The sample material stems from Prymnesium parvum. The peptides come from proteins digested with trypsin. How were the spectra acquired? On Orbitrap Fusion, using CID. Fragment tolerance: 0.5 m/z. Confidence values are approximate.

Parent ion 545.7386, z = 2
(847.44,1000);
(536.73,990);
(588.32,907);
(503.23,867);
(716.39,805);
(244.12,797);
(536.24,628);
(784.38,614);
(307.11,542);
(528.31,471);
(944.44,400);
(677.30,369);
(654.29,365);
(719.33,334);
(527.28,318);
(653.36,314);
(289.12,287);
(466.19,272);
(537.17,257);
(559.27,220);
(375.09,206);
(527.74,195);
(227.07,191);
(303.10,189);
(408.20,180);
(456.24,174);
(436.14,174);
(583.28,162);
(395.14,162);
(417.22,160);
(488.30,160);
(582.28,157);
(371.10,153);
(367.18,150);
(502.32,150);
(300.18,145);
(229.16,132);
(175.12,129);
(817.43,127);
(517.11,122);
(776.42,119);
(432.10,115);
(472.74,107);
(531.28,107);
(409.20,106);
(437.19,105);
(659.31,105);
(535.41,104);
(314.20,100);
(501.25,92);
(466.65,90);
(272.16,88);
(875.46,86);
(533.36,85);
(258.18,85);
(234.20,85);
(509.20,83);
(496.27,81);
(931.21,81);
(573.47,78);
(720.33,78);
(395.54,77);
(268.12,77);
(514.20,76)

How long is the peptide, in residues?
It has 9 residues.

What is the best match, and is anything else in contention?
#1 DQMGRPVC[+57.0215]Q, 99%

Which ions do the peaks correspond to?
847.44 -> y7, 536.73 -> prec-H2O²⁺, 588.32 -> b5, 503.23 -> y4, 716.39 -> y6, 244.12 -> b2, 784.38 -> b7, 307.11 -> y2, 944.44 -> b8, 289.12 -> y2-H2O, 375.09 -> b3, 227.07 -> b2-NH3, 488.30 -> y8²⁺, 432.10 -> b4, 659.31 -> y5

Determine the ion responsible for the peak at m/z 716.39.
The signal at m/z 716.39 is annotated y6: the last 6 residues (GRPVCQ), charge 1+.

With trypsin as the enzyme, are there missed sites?
None were missed.